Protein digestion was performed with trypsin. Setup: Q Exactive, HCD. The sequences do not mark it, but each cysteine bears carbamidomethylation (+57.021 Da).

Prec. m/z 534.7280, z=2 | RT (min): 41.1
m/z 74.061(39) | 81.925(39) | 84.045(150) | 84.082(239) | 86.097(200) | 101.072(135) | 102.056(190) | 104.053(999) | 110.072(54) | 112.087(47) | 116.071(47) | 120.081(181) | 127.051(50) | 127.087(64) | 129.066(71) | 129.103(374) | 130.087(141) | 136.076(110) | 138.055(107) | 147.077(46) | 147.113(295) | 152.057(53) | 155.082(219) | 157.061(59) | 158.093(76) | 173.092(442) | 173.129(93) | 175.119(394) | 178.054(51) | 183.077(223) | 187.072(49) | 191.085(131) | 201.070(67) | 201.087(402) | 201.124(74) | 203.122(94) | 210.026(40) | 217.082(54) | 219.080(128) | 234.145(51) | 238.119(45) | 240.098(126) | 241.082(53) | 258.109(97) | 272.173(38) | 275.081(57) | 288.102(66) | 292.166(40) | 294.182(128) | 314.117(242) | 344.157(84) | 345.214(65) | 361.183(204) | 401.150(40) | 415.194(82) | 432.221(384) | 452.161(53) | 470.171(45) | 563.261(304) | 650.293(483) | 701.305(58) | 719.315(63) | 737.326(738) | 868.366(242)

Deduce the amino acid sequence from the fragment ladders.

The precursor is at m/z 534.7280, its charge is 2+, and its neutral mass is 1067.441 Da.

From a start of water plus a proton (19.018), the y ions read from the C-terminal end:
y1 175.119: +156.101 = R
y(n) 361.183: +186.064 = a gap (could be W, or A + D, or E + G, in either order)
y(n) 432.221: +71.038 = A
y(n) 563.261: +131.040 = M
y(n) 650.293: +87.032 = S
y(n) 737.326: +87.033 = S
y(n) 868.366: +131.040 = M
Whole peptide (MH+) minus the last y ion: 200.08 = a gap (could be A + E, in either order)

Reading, N- to C-terminus: [200.08 Da]MSSMA[186.064 Da]R (unresolved stretches are given as masses).

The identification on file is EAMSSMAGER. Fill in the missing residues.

200.08 Da is EA, whose residues add up to 200.080.
186.064 Da is GE, whose residues add up to 186.064.
Whole peptide: calculated 1067.438 Da, measured 1067.441.

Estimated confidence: 0.99
Identified fragments: immonium E-H2O 84.045, internal AG-CO 101.072, a1 102.056, immonium M 104.053, immonium R-NH3 112.087, internal AG 129.066, y1-NH3 158.093, a2 173.092, y1 175.119, b2-H2O 183.077, internal GE 187.072, internal MS-CO 191.085, internal MS-H2O 201.070, b2 201.087, internal MS 219.080, internal AGE-H2O 240.098, internal AGE 258.109, b3-H2O 314.117, y3-NH3 344.157, y3 361.183, b4-H2O 401.150, y4-NH3 415.194, y4 432.221, y5 563.261, y6 650.293, y7-H2O 719.315, y7 737.326, y8 868.366